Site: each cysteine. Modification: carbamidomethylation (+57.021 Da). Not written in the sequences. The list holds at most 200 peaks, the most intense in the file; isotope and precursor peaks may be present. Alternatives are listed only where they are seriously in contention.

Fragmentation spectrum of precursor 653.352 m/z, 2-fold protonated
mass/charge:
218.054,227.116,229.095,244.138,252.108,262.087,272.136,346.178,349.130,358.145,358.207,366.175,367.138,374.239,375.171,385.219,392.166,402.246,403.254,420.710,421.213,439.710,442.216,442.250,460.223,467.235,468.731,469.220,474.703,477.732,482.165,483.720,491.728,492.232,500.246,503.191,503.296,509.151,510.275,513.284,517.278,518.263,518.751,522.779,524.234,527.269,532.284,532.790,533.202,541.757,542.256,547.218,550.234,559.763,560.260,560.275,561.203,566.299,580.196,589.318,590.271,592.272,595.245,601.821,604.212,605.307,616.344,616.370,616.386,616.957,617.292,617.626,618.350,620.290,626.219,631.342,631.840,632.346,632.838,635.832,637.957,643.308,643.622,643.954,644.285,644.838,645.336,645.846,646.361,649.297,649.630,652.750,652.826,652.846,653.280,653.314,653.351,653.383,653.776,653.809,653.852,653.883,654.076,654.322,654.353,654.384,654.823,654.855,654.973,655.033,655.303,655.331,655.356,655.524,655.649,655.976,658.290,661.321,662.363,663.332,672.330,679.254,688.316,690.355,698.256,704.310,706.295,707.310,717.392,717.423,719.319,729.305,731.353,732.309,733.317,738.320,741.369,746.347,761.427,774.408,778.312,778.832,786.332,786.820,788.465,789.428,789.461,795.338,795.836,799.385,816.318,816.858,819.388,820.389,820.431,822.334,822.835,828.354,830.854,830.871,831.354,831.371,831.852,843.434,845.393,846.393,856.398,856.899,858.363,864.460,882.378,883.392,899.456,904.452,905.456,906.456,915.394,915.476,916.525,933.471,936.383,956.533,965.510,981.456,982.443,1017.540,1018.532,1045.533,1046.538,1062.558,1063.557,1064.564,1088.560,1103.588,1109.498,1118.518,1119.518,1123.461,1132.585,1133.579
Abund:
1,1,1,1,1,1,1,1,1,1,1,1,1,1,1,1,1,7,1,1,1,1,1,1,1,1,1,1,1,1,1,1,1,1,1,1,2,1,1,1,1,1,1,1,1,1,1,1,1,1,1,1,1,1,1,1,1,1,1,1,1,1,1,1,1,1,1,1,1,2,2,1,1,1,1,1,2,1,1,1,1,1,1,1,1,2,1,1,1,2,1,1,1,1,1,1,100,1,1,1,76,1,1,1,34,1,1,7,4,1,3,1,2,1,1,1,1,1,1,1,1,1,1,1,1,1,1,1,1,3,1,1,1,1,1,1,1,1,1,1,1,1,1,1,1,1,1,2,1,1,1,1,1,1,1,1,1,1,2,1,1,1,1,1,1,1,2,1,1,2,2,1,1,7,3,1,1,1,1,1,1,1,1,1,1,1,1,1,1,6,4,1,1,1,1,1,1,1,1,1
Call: SRPTFTVDINR
P(correct): 99%
Alternatives: nothing close
Modified residues: none
Formula: C56H92N18O18
Intensity explained: 39%
Bond coverage: 9 of 10
Measured neutral mass: 1304.689 Da
Order not shown by the fragments: S1-R2
Annotation: y3 402.246, y4 517.278, y5 616.344, y6 717.392, y7 864.460, y8 965.510, y9 1062.558, b2 244.138, b5 589.318, b6 690.355, b7 789.428, b8 904.452, b9 1017.540, b10 2+ 566.299, y2-NH3 272.136, y3-NH3 385.219, y4-NH3 500.246, y9-NH3 1045.533, y9-H2O 2+ 522.779, b2-NH3 227.116, a6 662.363, precursor-NH3 2+ 644.838, precursor 2+ 653.351, internal-PTF 346.178, internal-PTFTVD 661.321, y3 M+1 403.254, precursor-NH3 2+ M+1 645.336, b8 M+1 905.456, b8 M+2 906.456, y9-NH3 M+1 1046.538, y9 M+1 1063.557, y9 M+2 1064.564

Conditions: The sample under study is from Adineta vaga. Recorded for this sample: material: whole animal soluble protein extract. The proteins were cleaved with trypsin. Tandem mass spectra were obtained on timsTOF Pro.